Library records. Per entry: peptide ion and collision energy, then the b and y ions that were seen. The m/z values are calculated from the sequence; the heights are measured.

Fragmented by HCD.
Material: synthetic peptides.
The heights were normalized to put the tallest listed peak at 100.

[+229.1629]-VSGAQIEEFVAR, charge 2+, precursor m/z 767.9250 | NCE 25
[175.119,40] "y1";
[329.239,100] "b1";
[416.271,16] "b2";
[473.292,12] "b3";
[492.293,43] "y4";
[544.329,16] "b4";
[621.336,36] "y5";
[672.388,29] "b5";
[750.378,9] "y6";
[785.472,20] "b6";
[863.462,12] "y7";
[914.514,34] "b7";
[1043.557,42] "b8";
[1119.579,17] "y10";
[1190.625,10] "b9";
[1206.611,57] "y11";
[1289.694,11] "b10";
[1360.731,11] "b11"

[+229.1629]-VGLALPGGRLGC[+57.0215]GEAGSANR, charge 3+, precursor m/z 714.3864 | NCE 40
[175.119,86] "y1";
[289.162,3] "y2";
[329.239,38] "b1";
[360.199,6] "y3";
[386.260,37] "b2";
[447.231,5] "y4";
[499.344,55] "b3";
[504.252,26] "y5";
[525.835,10] "b9++";
[570.381,100] "b4";
[575.290,32] "y6";
[683.465,65] "b5";
[729.847,31] "y15++";
[761.354,19] "y8";
[783.935,20] "b14++";
[786.389,12] "y16++";
[819.453,6] "b15++";
[821.908,14] "y17++";
[837.540,6] "b7";
[847.964,16] "b16++";
[878.450,11] "y18++";
[891.480,12] "b17++";
[906.960,53] "y19++";
[921.384,14] "y9";
[978.406,41] "y10";
[984.020,24] "b19++";
[1091.490,29] "y11"

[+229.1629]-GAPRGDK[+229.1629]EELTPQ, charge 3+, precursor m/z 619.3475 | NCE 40
[147.076,37] "y1";
[244.129,100] "y2";
[287.192,4] "b1";
[306.195,5] "b4++";
[345.177,5] "y3";
[358.229,11] "b2";
[392.219,13] "b6++";
[458.261,2] "y4";
[635.369,3] "b8++";
[699.891,12] "b9++";
[756.433,5] "b10++";
[783.431,3] "b6";
[806.957,2] "b11++"

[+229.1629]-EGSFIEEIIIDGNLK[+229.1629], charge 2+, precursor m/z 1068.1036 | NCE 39
[359.213,40] "b1";
[376.276,73] "y1";
[416.234,16] "b2";
[489.360,28] "y2";
[503.266,40] "b3";
[603.403,10] "y3";
[650.335,62] "b4";
[660.424,100] "y4";
[763.419,34] "b5";
[775.451,31] "y5";
[888.535,24] "y6";
[892.461,32] "b6";
[1001.619,18] "y7";
[1021.504,57] "b7";
[1114.703,7] "y8";
[1134.588,30] "b8";
[1243.746,3] "y9";
[1247.672,15] "b9";
[1360.756,4] "b10";
[1372.788,5] "y10";
[1475.783,8] "b11";
[1485.873,2] "y11"

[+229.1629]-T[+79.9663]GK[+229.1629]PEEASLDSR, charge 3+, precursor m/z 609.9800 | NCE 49
[175.119,19] "y1";
[262.151,100] "y2";
[377.178,2] "y3";
[411.184,1] "b1";
[413.235,1] "b3++";
[577.294,1] "y5";
[648.331,3] "y6";
[777.374,2] "y7";
[1003.469,4] "y9"

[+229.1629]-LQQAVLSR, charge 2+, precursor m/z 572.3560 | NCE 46
[175.119,100] "y1";
[262.151,15] "y2";
[343.254,33] "b1";
[375.235,9] "y3";
[471.313,44] "b2";
[474.303,4] "y4";
[545.341,8] "y5";
[599.371,64] "b3";
[670.409,60] "b4";
[673.399,6] "y6";
[769.477,15] "b5";
[801.458,11] "y7";
[882.561,3] "b6"

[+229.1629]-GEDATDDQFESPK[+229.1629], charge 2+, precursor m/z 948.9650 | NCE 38
[287.192,10] "b1";
[376.276,26] "y1";
[416.234,19] "b2";
[473.328,100] "y2";
[531.261,80] "b3";
[560.361,40] "y3";
[602.298,15] "b4";
[689.403,12] "y4";
[703.346,9] "b5";
[818.373,27] "b6";
[836.472,7] "y5";
[933.400,40] "b7";
[964.530,10] "y6";
[1061.458,13] "b8";
[1079.557,7] "y7";
[1194.584,2] "y8";
[1208.527,6] "b9";
[1295.632,1] "y9";
[1337.569,8] "b10";
[1366.669,3] "y10";
[1424.601,4] "b11"

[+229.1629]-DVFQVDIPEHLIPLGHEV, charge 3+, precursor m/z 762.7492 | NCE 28
[247.129,3] "y2";
[384.188,14] "y3";
[441.209,11] "y4";
[444.266,8] "b2";
[507.790,16] "y9++";
[591.334,16] "b3";
[620.838,59] "y11++";
[651.346,76] "y6";
[677.380,73] "y12++";
[705.367,43] "b10++";
[719.393,19] "b4";
[761.909,59] "b11++";
[764.430,22] "y7";
[818.461,100] "b5";
[877.514,8] "y8";
[923.519,8] "b14++";
[933.488,92] "b6";
[952.030,27] "b15++";
[1014.573,5] "y9";
[1020.559,8] "b16++";
[1046.572,38] "b7";
[1240.668,22] "y11";
[1272.667,5] "b9"

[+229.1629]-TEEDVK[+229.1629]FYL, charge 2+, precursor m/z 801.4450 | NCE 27
[331.218,16] "b1";
[460.260,15] "b2";
[580.832,33] "b6++";
[589.303,10] "b3";
[654.366,62] "b7++";
[704.330,57] "b4";
[735.898,100] "b8++";
[799.492,13] "y4";
[803.398,10] "b5";
[898.560,40] "y5";
[1013.587,7] "y6";
[1142.630,9] "y7";
[1271.672,6] "y8"

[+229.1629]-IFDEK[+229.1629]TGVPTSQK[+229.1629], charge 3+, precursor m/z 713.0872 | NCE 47
[343.254,69] "b1";
[376.276,63] "y1";
[490.323,24] "b2";
[504.334,22] "y2";
[546.329,7] "b5++";
[591.366,38] "y3";
[596.853,8] "b6++";
[605.350,100] "b3";
[625.363,29] "b7++";
[674.897,8] "b8++";
[692.414,19] "y4";
[734.392,32] "b4";
[789.467,80] "y5";
[945.557,6] "y7";
[1046.604,4] "y8";
[1249.719,6] "b7"

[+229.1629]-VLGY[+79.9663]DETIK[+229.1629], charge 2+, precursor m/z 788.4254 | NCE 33
[329.239,100] "b1";
[376.276,91] "y1";
[442.323,50] "b2";
[489.360,23] "y2";
[499.344,12] "b3";
[590.407,23] "y3";
[624.310,2] "y8++";
[719.450,44] "y4";
[742.374,7] "b4";
[834.477,9] "y5";
[857.401,39] "b5";
[986.443,12] "b6";
[1077.507,5] "y6";
[1087.491,5] "b7";
[1134.528,28] "y7";
[1200.575,9] "b8";
[1247.612,30] "y8"